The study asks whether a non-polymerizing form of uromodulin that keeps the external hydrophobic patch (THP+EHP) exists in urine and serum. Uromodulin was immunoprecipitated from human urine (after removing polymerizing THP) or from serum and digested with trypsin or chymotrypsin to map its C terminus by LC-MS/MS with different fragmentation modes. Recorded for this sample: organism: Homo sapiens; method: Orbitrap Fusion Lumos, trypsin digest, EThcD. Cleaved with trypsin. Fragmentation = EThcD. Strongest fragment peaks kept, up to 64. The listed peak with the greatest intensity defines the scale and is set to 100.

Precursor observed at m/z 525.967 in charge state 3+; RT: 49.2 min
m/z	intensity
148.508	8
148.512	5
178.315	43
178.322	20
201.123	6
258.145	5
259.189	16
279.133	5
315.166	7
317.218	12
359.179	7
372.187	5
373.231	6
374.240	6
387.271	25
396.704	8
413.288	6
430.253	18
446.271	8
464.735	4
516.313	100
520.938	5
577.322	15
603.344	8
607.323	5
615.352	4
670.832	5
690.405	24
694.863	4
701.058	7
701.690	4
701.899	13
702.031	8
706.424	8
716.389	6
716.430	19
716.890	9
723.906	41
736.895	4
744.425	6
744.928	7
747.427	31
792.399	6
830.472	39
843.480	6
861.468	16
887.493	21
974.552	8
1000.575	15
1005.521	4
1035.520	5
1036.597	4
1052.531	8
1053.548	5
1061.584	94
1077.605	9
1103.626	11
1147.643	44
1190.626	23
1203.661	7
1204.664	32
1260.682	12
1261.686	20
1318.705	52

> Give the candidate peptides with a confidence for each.
KLQESLNGLFGGGKK
P(correct): 99%

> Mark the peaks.
mz,ion
201.123,internal SL
259.189,z2
315.166,internal SLN
317.218,z3+H
372.187,internal SLNG
373.231,z4
374.240,z4+H
387.271,c3
430.253,z5
446.271,y5
516.313,c4
577.322,z6
603.344,c5
690.405,z7
706.424,y7
716.389,z14++
716.430,c6
716.890,z14++ iso1
723.906,c14++
747.427,z8
830.472,c7
861.468,z9
887.493,c8
974.552,z10
1000.575,c9
1061.584,z11
1077.605,y11
1147.643,c10
1190.626,z12
1203.661,c11-H
1204.664,c11
1260.682,c12-H
1261.686,c12
1318.705,c13

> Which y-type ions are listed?
y5, y7 and y11.